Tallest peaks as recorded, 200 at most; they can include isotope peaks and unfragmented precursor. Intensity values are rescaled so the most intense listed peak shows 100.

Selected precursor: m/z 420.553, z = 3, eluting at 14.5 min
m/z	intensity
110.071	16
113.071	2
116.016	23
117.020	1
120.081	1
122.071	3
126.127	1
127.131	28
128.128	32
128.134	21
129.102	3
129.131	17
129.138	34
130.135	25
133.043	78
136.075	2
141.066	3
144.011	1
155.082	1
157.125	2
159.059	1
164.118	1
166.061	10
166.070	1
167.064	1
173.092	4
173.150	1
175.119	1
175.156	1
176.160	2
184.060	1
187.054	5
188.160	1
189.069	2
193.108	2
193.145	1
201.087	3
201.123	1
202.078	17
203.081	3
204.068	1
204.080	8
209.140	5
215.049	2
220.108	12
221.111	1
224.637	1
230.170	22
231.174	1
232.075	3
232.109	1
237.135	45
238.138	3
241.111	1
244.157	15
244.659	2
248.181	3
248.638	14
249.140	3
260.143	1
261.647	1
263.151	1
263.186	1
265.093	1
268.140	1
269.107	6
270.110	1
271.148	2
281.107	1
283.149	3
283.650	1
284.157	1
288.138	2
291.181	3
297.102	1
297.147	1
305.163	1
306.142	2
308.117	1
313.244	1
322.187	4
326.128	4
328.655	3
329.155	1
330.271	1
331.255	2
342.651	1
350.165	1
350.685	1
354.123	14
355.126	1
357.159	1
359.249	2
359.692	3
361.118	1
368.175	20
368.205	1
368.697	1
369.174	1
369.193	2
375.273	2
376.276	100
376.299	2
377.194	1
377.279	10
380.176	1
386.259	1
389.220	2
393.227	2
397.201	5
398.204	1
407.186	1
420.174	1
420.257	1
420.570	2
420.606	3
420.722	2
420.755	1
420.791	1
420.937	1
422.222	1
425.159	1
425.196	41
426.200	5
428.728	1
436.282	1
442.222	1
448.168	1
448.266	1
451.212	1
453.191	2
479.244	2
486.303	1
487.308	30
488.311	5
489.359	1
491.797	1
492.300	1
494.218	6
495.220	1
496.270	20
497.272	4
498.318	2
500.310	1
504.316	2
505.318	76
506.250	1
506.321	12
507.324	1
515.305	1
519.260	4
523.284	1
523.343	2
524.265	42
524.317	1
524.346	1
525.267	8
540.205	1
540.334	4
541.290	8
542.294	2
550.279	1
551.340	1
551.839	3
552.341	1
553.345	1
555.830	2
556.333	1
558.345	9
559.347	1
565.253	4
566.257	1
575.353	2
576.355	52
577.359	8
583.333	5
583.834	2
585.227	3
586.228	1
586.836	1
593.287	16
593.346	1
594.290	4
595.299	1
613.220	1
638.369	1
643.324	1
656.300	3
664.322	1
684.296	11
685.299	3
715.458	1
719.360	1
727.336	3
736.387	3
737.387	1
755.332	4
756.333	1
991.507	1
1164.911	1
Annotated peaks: 376.276 -> y1 +K[+229.1629]; 505.318 -> y2 +E; 576.355 -> y3 +A; 736.387 -> y4 +C[+57.0215]; 368.697 -> y4++; 237.135 -> b2 +VH; 368.175 -> b3 +M; 425.196 -> b4 +G; 524.265 -> b5 +V; 684.296 -> b6 +C[+57.0215]; 342.651 -> b6++; 755.332 -> b7 +A; 359.249 -> y1-NH3; 487.308 -> y2-H2O; 244.157 -> y2-H2O++; 558.345 -> y3-H2O; 719.360 -> y4-NH3; 359.692 -> y4-H2O++; 350.165 -> b3-H2O; 407.186 -> b4-H2O; 506.250 -> b5-H2O; 209.140 -> a2; 397.201 -> a4; 496.270 -> a5; 656.300 -> a6; 727.336 -> a7; 173.092 -> internal AE-CO; 189.069 -> internal MG; 201.087 -> internal AE; 204.080 -> internal C[+57.0215]A-CO; 232.075 -> internal C[+57.0215]A; 241.111 -> internal HM-CO; 269.107 -> internal HM; 288.138 -> internal MGV; 326.128 -> internal HMG; 361.118 -> internal C[+57.0215]AE; 448.168 -> internal MGVC[+57.0215]; 110.071 -> immonium H; 133.043 -> immonium C(cam); 230.170 -> tag ion; 126.127 -> tag reporter; 127.131 -> tag reporter; 128.128 -> tag reporter; 128.134 -> tag reporter; 129.131 -> tag reporter; 129.138 -> tag reporter; 130.135 -> tag reporter; 231.174 -> tag ion iso1; 238.138 -> b2 iso1; 244.659 -> y2-H2O++ iso1; 270.110 -> internal HM iso1; 377.279 -> y1 iso1; 398.204 -> a4 iso1; 426.200 -> b4 iso1; 488.311 -> y2-H2O iso1; 497.272 -> a5 iso1; 506.321 -> y2 iso1; 507.324 -> y2 iso2; 525.267 -> b5 iso1; 559.347 -> y3-H2O iso1; 577.359 -> y3 iso1; 685.299 -> b6 iso1; 737.387 -> y4 iso1; 756.333 -> b7 iso1
Peptide: VHMGVC[+57.0215]AEK[+229.1629]
Confidence: 99%
Mods: carbamidomethylation on C6 and a TMT 6/10/11-plex tag on K9 | Molecular formula: C50[13C]4H91N14[15N]O15S2 | Calculated mass: 1258.6365 Da | Matched intensity: 73% | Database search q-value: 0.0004 | Order not shown by the fragments: V1-H2

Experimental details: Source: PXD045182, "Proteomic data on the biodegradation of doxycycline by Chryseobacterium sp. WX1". Origin (species): Chryseobacterium sp. P567. Recorded for this sample: strain: WX1; material: cells; time: 24 h; medium: doxycycline degradation medium. The proteins were cleaved with trypsin. The mass spectrometer used was Orbitrap Exploris 480, with HCD as the fragmentation method.